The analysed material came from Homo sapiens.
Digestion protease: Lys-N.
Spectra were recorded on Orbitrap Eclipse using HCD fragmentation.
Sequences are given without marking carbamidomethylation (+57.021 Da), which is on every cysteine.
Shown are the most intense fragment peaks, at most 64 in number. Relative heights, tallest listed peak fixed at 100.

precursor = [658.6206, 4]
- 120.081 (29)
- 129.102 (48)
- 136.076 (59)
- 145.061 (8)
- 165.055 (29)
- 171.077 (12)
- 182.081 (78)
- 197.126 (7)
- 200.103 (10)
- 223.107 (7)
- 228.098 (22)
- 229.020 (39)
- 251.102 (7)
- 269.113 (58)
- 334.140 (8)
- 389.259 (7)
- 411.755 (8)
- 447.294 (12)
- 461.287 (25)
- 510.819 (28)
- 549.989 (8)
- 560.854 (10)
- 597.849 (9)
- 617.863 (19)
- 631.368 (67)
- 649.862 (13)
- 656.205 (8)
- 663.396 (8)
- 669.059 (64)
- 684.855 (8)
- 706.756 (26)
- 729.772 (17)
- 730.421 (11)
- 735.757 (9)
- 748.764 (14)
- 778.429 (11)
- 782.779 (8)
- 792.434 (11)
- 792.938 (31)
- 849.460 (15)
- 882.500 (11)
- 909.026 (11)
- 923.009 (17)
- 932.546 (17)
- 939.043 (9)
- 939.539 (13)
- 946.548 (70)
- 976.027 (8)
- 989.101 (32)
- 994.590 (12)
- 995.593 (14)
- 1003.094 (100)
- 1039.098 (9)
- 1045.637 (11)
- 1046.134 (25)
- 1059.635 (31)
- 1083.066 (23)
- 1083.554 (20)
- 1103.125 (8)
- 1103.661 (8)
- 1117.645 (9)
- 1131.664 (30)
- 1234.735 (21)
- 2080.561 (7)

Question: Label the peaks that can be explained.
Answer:
- b18^2, 1003.094
- y1, 182.081
- b17^2, 946.548
- b17^3, 631.368
- b18^3, 669.059
- immonium Y, 136.076
- y2, 269.113
- b19^2, 1059.635
- b21^2, 1131.664
- immonium F, 120.081
- b9^2, 510.819
- b19^3, 706.756
- b8^2, 461.287
- b11, 1234.735
- b11^2, 617.863
- b18-NH3^2, 994.590
- b20^3, 735.757
- SG internal, 145.061
- b20^2, 1103.125
- b15^3, 549.989
- b7^2, 411.755
- y2-H2O, 251.102

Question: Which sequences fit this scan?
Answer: KPNIRNVVVVDGVRTPFLLSGTSY
Assignment confidence: near certain, 99%

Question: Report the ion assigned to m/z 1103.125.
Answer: The signal at m/z 1103.125 is annotated b20^2: the first 20 residues (KPNIRNVVVVDGVRTPFLLS), charge 2+.